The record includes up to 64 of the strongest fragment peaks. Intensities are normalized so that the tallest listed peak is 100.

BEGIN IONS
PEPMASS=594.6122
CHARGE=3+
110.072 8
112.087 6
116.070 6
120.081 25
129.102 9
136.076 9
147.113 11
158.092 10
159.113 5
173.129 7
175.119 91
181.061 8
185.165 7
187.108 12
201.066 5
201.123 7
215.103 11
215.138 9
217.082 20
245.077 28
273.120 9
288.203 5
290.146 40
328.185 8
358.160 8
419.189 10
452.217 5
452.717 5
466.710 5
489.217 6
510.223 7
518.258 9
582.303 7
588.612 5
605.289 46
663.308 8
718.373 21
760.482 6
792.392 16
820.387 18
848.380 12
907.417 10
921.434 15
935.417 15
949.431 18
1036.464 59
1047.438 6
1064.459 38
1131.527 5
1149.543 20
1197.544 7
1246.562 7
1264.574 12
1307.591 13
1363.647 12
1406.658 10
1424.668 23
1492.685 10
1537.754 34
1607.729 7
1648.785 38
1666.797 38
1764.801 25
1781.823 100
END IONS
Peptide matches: {"DELVQALQEISVEDR with a calcium ion in place of two protons (+37.947 Da); the site is not settled": 0.90}
Observed mass: 1780.815 Da
Fragment matches: 175.12 = y1; 290.15 = y2; 419.19 = y3; 518.26 = y4; 605.29 = y5; 718.37 = y6; 1197.54 = y10; 663.31 = y11^2+; 1424.67 = y12; 1537.75 = y13; 1666.80 = y14; 245.08 = b2; 358.16 = b3; 1064.46 = b9; 1264.57 = b11; 1363.65 = b12; 1492.69 = b13; 158.09 = y1-17; 273.12 = y2-17; 1307.59 = y11-18; 1406.66 = y12-18; 1648.79 = y14-18; 1047.44 = b9-17; 1246.56 = b11-18; 217.08 = a2; 1036.46 = a9; 588.61 = parent-18^3+; 1781.82 = parent; 159.11 = internal SV-28; 173.13 = internal IS-28; 187.11 = internal SV; 201.12 = internal IS; 112.09 = imm. R-17

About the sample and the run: Species listed for the study: Spodoptera frugiperda and Trichoplusia ni. The sample: strain: Sf21; material: cells; extract: tryptic peptides, high pH reversed-phase prefractionated; method: MaxQuant Andromeda peak list, HCD FTMS. Proteins were cut into peptides with trypsin. These are deconvoluted peaks, so an ion of higher charge, the precursor included, can appear at its 1+ m/z.